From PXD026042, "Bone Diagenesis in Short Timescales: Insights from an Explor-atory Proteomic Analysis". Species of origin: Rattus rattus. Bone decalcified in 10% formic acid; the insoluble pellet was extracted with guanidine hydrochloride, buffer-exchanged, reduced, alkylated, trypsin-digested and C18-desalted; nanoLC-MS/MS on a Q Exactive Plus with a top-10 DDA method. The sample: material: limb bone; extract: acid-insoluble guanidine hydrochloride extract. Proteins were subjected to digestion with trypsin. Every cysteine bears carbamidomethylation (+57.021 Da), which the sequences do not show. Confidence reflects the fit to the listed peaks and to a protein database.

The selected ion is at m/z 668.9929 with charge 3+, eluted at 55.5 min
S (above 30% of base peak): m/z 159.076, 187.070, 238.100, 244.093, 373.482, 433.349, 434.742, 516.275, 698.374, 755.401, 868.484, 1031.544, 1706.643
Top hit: SACGEGLADIYIGHLCLR, 0.90
Modified residues: only the fixed ones; Chemical formula: C85H137N25O27S2; Theoretical neutral mass: 2003.9557 Da; Error: +0.6 ppm; Share of listed intensity explained: 74%; Backbone bonds with an ion: 5 of 17; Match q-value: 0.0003; Measured neutral mass: 2003.957 Da; Residues whose order the peaks leave open: S1-A2, C3-I10, H14-R18
Identified fragments:
698.37 → y5+
755.40 → y6+ +G
868.48 → y7+ +I
434.74 → y7++
1031.54 → y8+ +Y
516.28 → y8++
159.08 → b2+ +SA
187.07 → int GE
244.09 → int GEG